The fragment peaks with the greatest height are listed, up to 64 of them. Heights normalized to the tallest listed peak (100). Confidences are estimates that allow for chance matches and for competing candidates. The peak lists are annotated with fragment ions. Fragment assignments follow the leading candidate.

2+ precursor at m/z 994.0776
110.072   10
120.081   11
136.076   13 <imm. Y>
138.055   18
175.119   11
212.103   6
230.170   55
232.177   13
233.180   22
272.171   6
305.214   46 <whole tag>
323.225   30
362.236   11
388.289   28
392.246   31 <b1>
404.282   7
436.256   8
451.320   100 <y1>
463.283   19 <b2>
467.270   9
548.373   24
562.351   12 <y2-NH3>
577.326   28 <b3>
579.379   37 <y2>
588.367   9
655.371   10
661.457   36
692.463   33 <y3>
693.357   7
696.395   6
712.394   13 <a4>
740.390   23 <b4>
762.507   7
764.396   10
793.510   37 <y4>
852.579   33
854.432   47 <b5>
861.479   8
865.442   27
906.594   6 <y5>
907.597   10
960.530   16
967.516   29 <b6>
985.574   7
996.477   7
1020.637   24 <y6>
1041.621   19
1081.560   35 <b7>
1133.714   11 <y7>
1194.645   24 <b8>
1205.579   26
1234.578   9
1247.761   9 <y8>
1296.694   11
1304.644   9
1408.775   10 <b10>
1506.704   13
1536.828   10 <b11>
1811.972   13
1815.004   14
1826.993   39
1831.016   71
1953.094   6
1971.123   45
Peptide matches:
1. (+304.21)-SANYNLNLTLQK(+304.21), high
Modified residues: a TMTpro tag on the N-terminus and a TMTpro tag on K12
Formula: C76[13C]14H149N19[15N]4O26
Theoretical neutral mass: 1986.1395 Da
Share of listed intensity explained: 45%
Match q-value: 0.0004
Residues whose order the peaks leave open: none

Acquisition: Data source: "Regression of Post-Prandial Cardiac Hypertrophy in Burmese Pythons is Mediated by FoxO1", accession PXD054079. The sample was prepared from Python bivittatus. Conditions of this sample: material: heart ventricle tissue; mixed: pooled feeding timepoints (TMT multiplex). The peptides result from digestion with trypsin. Instrument = Q Exactive HF-X. Multiply charged fragments may be listed at their singly charged m/z, since the data were charge-deconvoluted.